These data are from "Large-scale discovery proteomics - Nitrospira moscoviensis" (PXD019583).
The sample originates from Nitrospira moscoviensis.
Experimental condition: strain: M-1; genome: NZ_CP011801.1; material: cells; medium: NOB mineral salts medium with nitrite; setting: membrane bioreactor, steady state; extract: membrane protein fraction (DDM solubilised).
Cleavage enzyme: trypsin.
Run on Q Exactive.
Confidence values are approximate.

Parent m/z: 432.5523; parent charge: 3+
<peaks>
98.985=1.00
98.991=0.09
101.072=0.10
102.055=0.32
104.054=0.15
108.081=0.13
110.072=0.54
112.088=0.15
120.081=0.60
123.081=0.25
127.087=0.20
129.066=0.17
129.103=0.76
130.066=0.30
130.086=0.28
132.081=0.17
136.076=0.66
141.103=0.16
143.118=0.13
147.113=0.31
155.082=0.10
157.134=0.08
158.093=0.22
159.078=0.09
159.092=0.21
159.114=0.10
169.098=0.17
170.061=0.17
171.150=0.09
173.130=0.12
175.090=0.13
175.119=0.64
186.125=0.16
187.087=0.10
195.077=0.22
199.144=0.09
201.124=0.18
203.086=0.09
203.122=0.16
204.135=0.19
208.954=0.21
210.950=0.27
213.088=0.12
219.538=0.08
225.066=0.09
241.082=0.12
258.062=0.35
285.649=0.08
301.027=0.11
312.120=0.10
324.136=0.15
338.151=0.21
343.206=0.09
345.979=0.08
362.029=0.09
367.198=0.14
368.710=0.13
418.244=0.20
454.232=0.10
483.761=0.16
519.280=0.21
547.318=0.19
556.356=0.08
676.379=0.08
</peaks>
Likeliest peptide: EEAMVEIYRR
Confidence: confident, 99%
Elemental formula: C55H90N16O18S; Share of listed intensity explained: 23%; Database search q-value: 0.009; From protein: DNA-directed RNA polymerase subunit beta (rpoB, A0A0K2GAJ6); Residues: 367-376; Precursor neutral mass: 1294.635 Da; Order not fixed by the main ion series: E6-R9
Fragment matches: 175.119 = y1, 368.710 = y5²⁺, 418.244 = y6²⁺, 483.761 = y7²⁺, 519.280 = y8²⁺, 158.093 = y1-NH3, 241.082 = b2-H2O, 312.120 = b3-H2O, 102.055 = a1, 104.054 = immonium M, 112.088 = immonium R-NH3, 136.076 = immonium Y